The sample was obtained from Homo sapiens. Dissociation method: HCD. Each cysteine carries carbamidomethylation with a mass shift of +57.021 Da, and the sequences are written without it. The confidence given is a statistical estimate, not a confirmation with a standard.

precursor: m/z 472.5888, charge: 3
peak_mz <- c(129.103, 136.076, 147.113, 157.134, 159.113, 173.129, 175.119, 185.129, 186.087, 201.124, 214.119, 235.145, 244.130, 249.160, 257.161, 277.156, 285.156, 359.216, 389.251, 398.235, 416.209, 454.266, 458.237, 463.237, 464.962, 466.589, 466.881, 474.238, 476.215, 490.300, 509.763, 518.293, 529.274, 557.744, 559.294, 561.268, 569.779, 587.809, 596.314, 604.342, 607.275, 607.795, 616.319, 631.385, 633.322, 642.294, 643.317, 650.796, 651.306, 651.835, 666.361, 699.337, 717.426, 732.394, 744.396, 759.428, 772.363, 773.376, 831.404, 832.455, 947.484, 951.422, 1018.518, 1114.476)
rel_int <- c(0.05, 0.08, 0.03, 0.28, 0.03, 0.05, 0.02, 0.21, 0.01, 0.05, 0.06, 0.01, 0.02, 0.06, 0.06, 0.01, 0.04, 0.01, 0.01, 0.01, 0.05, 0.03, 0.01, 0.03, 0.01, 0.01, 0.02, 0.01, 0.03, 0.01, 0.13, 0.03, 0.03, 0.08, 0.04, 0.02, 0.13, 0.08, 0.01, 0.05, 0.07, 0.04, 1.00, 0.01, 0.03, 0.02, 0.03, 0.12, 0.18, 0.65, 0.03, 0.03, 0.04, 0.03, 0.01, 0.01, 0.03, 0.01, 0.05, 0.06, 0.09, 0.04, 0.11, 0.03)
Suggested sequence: LAGGVADDINTNKK (0.99)
Elemental formula: C59H102N18O22
Bond coverage: 12 of 13
Protein match: Disks large-associated protein 5 (DLGAP5, Q15398)
Organism: Homo sapiens
Precursor neutral mass: 1414.745 Da
Marked peaks: y1-18 at 129.103; y1 at 147.113; a2 at 157.134; b2 at 185.129; AGG internal at 186.087; GGV internal at 214.119; AGGV internal at 285.156; y6(2+) at 359.216; y3 at 389.251; b5 at 398.235; NTNK internal at 458.237; p-18(3+) at 466.589; y4 at 490.300; y9(2+) at 509.763; y10(2+) at 559.294; y11(2+) at 587.809; y5 at 604.342; y12(2+) at 616.319; y13-17(2+) at 643.317; y13(2+) at 651.835; b8 at 699.337; y6 at 717.426; y7 at 832.455; y8 at 947.484; y9 at 1018.518